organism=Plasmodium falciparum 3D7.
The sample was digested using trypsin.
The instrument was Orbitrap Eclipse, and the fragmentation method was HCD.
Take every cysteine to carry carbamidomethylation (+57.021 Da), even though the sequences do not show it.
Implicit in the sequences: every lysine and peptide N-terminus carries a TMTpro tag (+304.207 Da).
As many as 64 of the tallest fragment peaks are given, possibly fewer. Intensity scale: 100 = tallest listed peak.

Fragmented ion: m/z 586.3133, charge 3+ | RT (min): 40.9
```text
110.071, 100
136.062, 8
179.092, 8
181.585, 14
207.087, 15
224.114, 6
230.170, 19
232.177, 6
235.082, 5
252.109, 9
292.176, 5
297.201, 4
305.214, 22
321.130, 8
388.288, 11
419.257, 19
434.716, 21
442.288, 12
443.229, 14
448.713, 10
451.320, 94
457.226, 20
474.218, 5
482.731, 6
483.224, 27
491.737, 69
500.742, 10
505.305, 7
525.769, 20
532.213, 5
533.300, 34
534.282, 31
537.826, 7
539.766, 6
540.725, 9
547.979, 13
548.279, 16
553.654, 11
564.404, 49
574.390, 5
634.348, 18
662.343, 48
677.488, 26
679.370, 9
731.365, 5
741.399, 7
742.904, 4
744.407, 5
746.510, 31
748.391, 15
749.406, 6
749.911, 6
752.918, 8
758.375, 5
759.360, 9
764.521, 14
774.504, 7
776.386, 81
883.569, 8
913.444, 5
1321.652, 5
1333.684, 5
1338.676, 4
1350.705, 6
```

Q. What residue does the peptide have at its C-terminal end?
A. Lysine (K)

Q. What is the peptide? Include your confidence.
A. NNENHS[Phospho]LIK
Estimated confidence: 0.99
Alternatives: nothing close

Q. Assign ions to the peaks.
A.
- H immonium, 110.071
- int(NH-CO), 224.114
- int(NH), 252.109
- intact tag, 305.214
- b1, 419.257
- y5-H3PO4 2+, 442.288
- b5-NH3 2+, 448.713
- y1, 451.320
- b5 2+, 457.226
- b6-H3PO4 2+, 491.737
- a2, 505.305
- b6-NH3 2+, 532.213
- b2, 533.300
- b6 2+, 540.725
- b7-H3PO4 2+, 548.279
- precursor-H3PO4 3+, 553.654
- y2, 564.404
- a3, 634.348
- b3, 662.343
- y3, 677.488
- y4-H3PO4, 746.510
- a4, 748.391
- b4-H2O, 758.375
- b4-NH3, 759.360
- b4, 776.386
- y5-H3PO4, 883.569
- b5, 913.444
- y8-NH3, 1321.652
- y8, 1338.676

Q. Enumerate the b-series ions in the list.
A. b1, b2, b3, b4, b5 and b6.

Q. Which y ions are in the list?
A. y1, y2, y3 and y8.

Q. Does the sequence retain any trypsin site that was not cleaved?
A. No missed sites.